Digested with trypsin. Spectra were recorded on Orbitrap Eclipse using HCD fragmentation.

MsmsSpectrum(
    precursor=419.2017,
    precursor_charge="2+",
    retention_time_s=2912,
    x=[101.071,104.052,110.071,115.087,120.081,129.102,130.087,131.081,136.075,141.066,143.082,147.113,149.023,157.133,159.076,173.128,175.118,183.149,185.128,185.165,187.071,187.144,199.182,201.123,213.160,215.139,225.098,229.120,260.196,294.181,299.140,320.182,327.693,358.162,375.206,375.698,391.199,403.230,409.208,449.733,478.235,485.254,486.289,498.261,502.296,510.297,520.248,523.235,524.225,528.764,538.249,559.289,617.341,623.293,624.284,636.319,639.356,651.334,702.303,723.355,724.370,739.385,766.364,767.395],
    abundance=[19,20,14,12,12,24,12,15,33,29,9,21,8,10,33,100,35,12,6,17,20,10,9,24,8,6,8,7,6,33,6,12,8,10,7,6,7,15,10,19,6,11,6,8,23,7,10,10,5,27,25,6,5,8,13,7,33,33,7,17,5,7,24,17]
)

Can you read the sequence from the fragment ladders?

The precursor, m/z 419.2017 with charge state 2+, has neutral mass 836.389 Da.

y ladder as read from the C-terminus, with water plus a proton (19.018) as the base:
y1 147.113: +128.095 = K
y2 294.181: +147.068 = F
y3 409.208: +115.027 = D
y4 538.249: +129.041 = E
y5 651.334: +113.085 = L/I
y6 766.364: +115.030 = D
The last y ion falls 71.03 short of MH+, which corresponds to A

For the matched peptide, ADIEDFK, the calculated mass is 836.392 Da. These steps cannot tell L from I.

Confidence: 0.99
Ions assigned:
| m/z | ion |
|---|---|
| 147.113 | y1 |
| 294.181 | y2 |
| 409.208 | y3 |
| 538.249 | y4 |
| 651.334 | y5 |
| 766.364 | y6 |
| 187.071 | b2 |
| 129.102 | y1-18 |
| 130.087 | y1-17 |
| 391.199 | y3-18 |
| 159.076 | a2 |
| 358.162 | internal DIE |
| 120.081 | imm F |